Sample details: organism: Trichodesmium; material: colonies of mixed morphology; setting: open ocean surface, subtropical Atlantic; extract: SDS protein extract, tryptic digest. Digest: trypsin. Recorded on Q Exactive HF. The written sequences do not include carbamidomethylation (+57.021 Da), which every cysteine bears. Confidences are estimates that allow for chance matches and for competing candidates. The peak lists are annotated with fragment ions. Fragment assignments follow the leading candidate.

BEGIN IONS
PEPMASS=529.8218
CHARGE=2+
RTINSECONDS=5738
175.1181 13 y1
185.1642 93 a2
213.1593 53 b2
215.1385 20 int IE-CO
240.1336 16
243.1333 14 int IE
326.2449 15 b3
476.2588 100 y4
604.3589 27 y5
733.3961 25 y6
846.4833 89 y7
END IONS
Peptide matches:
* LVIEKPFGR (moderate, 80%)
* VIIEKPFGR (very low, 20%)